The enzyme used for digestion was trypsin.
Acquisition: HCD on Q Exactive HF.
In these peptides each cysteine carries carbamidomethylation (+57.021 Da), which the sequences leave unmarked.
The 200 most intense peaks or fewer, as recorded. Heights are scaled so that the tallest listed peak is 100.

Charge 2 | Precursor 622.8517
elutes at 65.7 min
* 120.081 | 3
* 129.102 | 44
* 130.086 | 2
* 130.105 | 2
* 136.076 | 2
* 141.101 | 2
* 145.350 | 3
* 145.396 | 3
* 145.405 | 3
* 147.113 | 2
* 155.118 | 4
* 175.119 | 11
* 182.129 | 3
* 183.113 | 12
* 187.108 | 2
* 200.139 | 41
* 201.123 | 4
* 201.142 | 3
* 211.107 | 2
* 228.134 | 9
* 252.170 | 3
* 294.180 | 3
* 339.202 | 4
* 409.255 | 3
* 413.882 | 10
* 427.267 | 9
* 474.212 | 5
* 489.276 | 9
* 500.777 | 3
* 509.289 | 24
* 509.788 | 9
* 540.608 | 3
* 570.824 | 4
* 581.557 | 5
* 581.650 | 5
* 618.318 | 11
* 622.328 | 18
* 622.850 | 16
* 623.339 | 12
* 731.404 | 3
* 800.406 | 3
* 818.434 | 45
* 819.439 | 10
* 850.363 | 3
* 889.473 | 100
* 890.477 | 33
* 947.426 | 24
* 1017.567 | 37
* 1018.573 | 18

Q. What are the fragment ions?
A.
| m/z | ion |
|---|---|
| 889.473 | y8 |
| 818.434 | y7 |
| 200.139 | a2 |
| 1017.567 | y9 |
| 890.477 | y8 M+1 |
| 509.289 | y9 2+ |
| 1018.573 | y9 M+1 |
| 622.850 | precursor 2+ |
| 183.113 | internal-SL-H2O |
| 618.318 | y5 |
| 175.119 | y1 |
| 819.439 | y7 M+1 |
| 509.788 | y9 2+ M+1 |
| 489.276 | y4 |
| 228.134 | b2 |
| 427.267 | b4 |
| 201.123 | internal-SL |
| 339.202 | b3-NH3 |
| 201.142 | a2 M+1 |
| 731.404 | y6 |
| 409.255 | b4-H2O |
| 500.777 | y9-NH3 2+ |
| 211.107 | b2-NH3 |

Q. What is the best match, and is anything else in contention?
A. NLKASLENSLR, 0.99